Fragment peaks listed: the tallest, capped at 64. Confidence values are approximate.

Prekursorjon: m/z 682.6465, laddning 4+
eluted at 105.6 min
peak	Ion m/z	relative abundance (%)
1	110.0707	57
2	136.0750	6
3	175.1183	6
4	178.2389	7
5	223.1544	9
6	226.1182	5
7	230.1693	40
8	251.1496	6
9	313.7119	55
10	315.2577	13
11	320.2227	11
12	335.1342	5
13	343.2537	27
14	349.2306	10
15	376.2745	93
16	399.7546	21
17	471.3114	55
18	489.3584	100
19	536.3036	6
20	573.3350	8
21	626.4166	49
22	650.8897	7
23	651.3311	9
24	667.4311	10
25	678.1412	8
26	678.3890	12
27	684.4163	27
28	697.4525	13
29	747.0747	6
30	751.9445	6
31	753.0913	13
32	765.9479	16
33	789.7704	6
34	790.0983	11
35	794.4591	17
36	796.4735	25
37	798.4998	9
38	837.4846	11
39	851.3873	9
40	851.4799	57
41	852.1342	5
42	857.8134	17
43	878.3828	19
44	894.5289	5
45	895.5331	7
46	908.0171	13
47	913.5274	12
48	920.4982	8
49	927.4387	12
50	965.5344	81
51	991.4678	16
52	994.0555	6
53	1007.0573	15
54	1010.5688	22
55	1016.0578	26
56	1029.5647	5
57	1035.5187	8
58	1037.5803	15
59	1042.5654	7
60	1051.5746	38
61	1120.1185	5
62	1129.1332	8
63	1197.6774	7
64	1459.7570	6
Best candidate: [TMT6plex]-IQPVEVDK[TMT6plex]YGNIDTAHLK[TMT6plex], confident
Molecular formula: C115[13C]12H206N27[15N]3O35
Precursor error: -0.2 ppm
Explained intensity: 82%
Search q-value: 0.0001
From protein: Glycine cleavage system P protein (GLDC, A0ABI7X759)
Measured neutral mass: 2726.557 Da
Stretches of unproven order: P3-V4, V6-D7
Identified fragments: 110.0707 immonium H | 136.0750 immonium Y | 223.1544 internal HL-CO | 226.1182 internal QP | 230.1693 cleaved tag | 251.1496 internal HL | 313.7119 y3^2 | 315.2577 a1 | 335.1342 internal YGN | 343.2537 b1 | 349.2306 y4^2 | 376.2745 y1 | 399.7546 y5^2 | 471.3114 b2 | 489.3584 y2 | 573.3350 y11^3 | 626.4166 y3 | 667.4311 b4 | 678.1412 parent-H2O^4 | 678.3890 parent-NH3^4 | 684.4163 b8^2 | 697.4525 y4 | 747.0747 b16^3 | 753.0913 y16^3 | 765.9479 b9^2 | 794.4591 b10^2 | 796.4735 b5 | 798.4998 y5 | 851.4799 b11^2 | 908.0171 b12^2 | 913.5274 y6 | 965.5344 b13^2 | 1007.0573 b14-H2O^2 | 1010.5688 b7 | 1016.0578 b14^2 | 1042.5654 b15-H2O^2 | 1051.5746 b15^2 | 1129.1332 y16^2 | 1197.6774 y9

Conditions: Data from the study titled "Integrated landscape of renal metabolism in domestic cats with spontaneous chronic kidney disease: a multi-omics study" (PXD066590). The sample was prepared from Felis catus. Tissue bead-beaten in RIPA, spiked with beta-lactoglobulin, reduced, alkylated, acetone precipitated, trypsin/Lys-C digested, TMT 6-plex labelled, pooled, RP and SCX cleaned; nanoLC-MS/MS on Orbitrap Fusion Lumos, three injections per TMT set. Recorded for this sample: material: kidney cortex. The protease used was trypsin. Recorded on Orbitrap Fusion Lumos.